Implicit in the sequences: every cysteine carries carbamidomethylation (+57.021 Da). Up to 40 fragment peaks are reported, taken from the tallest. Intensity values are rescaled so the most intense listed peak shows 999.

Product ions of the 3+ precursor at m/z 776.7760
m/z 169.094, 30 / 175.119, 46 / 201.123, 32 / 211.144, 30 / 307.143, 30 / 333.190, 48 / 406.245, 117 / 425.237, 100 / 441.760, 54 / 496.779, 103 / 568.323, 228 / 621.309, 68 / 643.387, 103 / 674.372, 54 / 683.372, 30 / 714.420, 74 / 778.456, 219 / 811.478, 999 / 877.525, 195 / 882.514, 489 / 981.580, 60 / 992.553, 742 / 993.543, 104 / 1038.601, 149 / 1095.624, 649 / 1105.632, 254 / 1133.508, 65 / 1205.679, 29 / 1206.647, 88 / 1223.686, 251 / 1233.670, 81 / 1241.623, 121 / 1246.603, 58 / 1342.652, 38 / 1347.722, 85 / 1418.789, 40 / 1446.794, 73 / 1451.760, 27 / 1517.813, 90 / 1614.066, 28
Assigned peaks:
643.387  y6
714.420  y7
811.478  y8
406.245  y8^2
882.514  y9
441.760  y9^2
981.580  y10
1038.601  y11
1095.624  y12
1223.686  y13
568.323  b6
333.190  b7^2
778.456  b8
877.525  b9
992.553  b10
496.779  b10^2
1105.632  b11
1347.722  b14
674.372  b14^2
1446.794  b15
1205.679  y13-H2O
1206.647  y13-NH3
211.144  internal PL
425.237  internal PLVD
Putative peptide: RPSVGAPLVDIQGGVAPAGVSRPK
Conf.: 99%
PTMs: none
Formula: C102H174N32O30
Calculated monoisotopic mass: 2327.3074 Da
Precursor mass error: -0.5 ppm
Explained intensity: 85%
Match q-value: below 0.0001
From protein: Alpha-1,4 glucan phosphorylase (SMACR_09126, A0A8S8ZGG3)
Position in protein: 15-38
Measured neutral mass: 2327.306 Da

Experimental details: The sample under study is from Sordaria macrospora. Proteins were proteolysed with trypsin.